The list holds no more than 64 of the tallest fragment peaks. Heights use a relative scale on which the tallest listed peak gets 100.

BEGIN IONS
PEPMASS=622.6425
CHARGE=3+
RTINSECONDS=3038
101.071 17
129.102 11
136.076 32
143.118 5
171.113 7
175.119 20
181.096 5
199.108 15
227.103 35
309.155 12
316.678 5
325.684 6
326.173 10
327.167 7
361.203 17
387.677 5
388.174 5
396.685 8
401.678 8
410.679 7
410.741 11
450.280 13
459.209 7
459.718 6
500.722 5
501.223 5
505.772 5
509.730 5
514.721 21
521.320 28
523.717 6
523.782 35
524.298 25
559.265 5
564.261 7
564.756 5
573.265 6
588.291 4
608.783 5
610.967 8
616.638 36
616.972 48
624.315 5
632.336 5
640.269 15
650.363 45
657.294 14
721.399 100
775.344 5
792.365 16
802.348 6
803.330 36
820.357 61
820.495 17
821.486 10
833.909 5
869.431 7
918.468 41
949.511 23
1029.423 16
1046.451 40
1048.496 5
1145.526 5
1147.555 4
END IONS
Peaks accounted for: y1 (175.119), y3 (450.280), y4 (521.320), y5 (650.363), y5²⁺ (325.684), y6 (721.399), y6²⁺ (361.203), y7²⁺ (410.741), y8 (949.511), y9²⁺ (523.782), y14²⁺ (833.909), y15²⁺ (869.431), b6 (657.294), b7 (820.357), b7²⁺ (410.679), b8²⁺ (459.209), b9 (1046.451), b10 (1145.526), b10²⁺ (573.265), b11²⁺ (608.783), y5-H2O²⁺ (316.678), b6-NH3 (640.269), b7-H2O (802.348), b7-NH3 (803.330), b7-H2O²⁺ (401.678), b9-NH3 (1029.423), b9-H2O²⁺ (514.721), b10-H2O²⁺ (564.261), b10-NH3²⁺ (564.756), a1 (101.071), a7 (792.365), p-H2O³⁺ (616.638), p-NH3³⁺ (616.972), int VA-CO (143.118), int VA (171.113), int PE-CO (199.108), int PE (227.103), int PEV (326.173), Imm-Y (136.076)
Candidate: QADREGYPEVAEAFKR (prob. 0.99)
Modifications: none | Elemental formula: C81H124N24O27 | Calculated monoisotopic mass: 1864.9068 Da | Precursor mass error: -0.6 ppm | Matched intensity: 78% | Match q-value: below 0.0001 | Measured neutral mass: 1864.906 Da

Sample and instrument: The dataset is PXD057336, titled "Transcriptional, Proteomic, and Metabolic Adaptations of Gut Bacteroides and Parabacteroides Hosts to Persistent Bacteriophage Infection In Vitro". Protease for the digest: trypsin. Which instrument and fragmentation? Orbitrap Exploris 480 and HCD.